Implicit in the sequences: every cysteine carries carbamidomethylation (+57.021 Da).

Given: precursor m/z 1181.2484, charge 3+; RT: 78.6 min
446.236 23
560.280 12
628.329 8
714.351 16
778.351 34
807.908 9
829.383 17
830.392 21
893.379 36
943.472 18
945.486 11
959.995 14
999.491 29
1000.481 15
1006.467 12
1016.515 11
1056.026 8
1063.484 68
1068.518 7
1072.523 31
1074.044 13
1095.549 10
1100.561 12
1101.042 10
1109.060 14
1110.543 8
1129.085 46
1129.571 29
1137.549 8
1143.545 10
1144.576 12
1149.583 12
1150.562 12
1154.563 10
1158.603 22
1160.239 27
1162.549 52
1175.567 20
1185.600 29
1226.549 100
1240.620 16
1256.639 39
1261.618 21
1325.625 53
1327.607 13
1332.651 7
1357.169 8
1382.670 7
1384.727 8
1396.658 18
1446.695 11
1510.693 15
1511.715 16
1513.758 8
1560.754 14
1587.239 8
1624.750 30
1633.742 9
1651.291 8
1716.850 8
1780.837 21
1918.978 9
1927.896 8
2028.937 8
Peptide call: KLQEESDLELAKETFGVNNAVYGIDAM(+15.99)NPSSR, probability 99%
PTMs: oxidation on M27 | Elemental formula: C151H241N41O55S | Monoisotopic mass: 3540.7042 Da | Mass error: +5.4 ppm | Cleavages seen: 21 of 31 | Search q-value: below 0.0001 | Protein: Eukaryotic translation initiation factor 3 subunit J (EIF3J, O75822) | Protein positions: 122-153 | Organism: Homo sapiens | Precursor neutral mass: 3540.723 Da | Order not fixed by the main ion series: K1-E5, S6-D7, G16-V17, A26-M27, P29-R32
Peak labels: 446.236 = y(4)+, 560.280 = y(5)+, 628.329 = b(5)+, 714.351 = y(7)-CH4SO+, 778.351 = y(7)+, 807.908 = b(14)++, 829.383 = y(8)-CH4SO+, 830.392 = b(7)+, 893.379 = y(8)+, 943.472 = b(8)+, 999.491 = y(10)-CH4SO+, 1006.467 = y(9)+, 1016.515 = b(18)++, 1063.484 = y(10)+, 1072.523 = b(9)+, 1100.561 = b(20)-NH3++, 1109.060 = b(20)++, 1143.545 = y(21)++, 1149.583 = b(21)-H2O++, 1158.603 = b(21)++, 1162.549 = y(11)-CH4SO+, 1175.567 = parent-NH3+++, 1185.600 = b(10)+, 1226.549 = y(11)+, 1256.639 = b(11)+, 1261.618 = y(12)-CH4SO+, 1325.625 = y(12)+, 1332.651 = y(13)-CH4SO+, 1382.670 = b(25)++, 1384.727 = b(12)+, 1396.658 = y(13)+, 1446.695 = y(14)-CH4SO+, 1510.693 = y(14)+, 1513.758 = b(13)+, 1624.750 = y(15)+, 1780.837 = y(17)+, 1927.896 = y(18)+, 2028.937 = y(19)+

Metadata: Sample organism: Homo sapiens. Recorded for this sample: material: cells; extract: anti-Flag immunoprecipitation. Digestion was done with trypsin. These are HCD spectra acquired on Q Exactive HF.